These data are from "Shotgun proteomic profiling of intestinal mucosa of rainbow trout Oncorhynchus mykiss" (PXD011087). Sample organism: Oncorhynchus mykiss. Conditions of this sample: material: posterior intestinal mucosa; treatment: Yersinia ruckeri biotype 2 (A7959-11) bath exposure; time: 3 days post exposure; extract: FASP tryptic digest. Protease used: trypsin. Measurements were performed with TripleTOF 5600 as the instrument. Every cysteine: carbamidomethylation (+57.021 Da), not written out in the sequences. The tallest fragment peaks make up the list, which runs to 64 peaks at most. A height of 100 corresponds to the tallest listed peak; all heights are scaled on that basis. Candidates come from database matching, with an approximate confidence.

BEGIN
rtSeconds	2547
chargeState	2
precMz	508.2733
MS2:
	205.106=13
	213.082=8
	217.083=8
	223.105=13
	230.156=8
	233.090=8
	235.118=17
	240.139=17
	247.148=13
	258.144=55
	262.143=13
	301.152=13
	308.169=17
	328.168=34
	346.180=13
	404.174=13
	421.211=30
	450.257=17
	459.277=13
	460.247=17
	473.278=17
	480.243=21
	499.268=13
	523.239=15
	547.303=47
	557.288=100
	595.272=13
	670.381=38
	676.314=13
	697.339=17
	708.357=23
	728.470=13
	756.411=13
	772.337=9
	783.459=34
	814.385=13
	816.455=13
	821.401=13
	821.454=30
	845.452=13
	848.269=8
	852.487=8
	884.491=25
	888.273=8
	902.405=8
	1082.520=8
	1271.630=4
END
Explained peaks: y2 at 262.14, y4 at 460.25, y5 at 557.29, y6 at 670.38, y7 at 783.46, y8 at 884.49, b3 at 346.18, b3-H2O at 328.17, precursor-H2O 2+ at 499.27
Best candidate: MTILPPTDK
How sure: high
Close rivals: none found
Modifications: none; Calculated monoisotopic mass: 1014.5420 Da; Mass error: -9.8 ppm; Explained intensity: 33%; Cleavages seen: 6 of 8; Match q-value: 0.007; Precursor neutral mass: 1014.532 Da; Order not shown by the fragments: P6-T7, D8-K9